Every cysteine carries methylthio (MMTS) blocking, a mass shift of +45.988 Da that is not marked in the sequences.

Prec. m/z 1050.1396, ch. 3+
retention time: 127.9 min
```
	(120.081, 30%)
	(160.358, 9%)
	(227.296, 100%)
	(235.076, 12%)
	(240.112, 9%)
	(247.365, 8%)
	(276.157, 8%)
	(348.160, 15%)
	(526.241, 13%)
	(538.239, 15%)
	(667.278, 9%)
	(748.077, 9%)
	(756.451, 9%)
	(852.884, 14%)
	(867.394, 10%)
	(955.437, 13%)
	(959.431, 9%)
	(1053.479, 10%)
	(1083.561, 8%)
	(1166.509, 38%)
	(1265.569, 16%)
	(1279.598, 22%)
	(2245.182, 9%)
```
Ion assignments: 276.16 (y2) | 538.24 (y4) | 667.28 (y5) | 867.39 (y7) | 526.24 (y9^2) | 1166.51 (y10) | 1279.60 (y11) | 235.08 (b2) | 348.16 (b3) | 852.88 (b14-H2O^2) | 120.08 (F immonium)
Possible sequences: {"M(+15.99)SLWYEHLGMLDETFLDPSSLECIEK": "90%"}
Chemical formula: C139H210N30O45S4
Precursor mass error: +0.7 ppm
Matched intensity: 47%
Backbone bonds with an ion: 9 of 25
Order not shown by the fragments: M1-S2, W4-F15, P18-S19, S20-L21, C23-I24, E25-K26

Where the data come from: Sample species: Arabidopsis thaliana. The protease used was trypsin. Which instrument and fragmentation? Orbitrap Exploris 480 and HCD.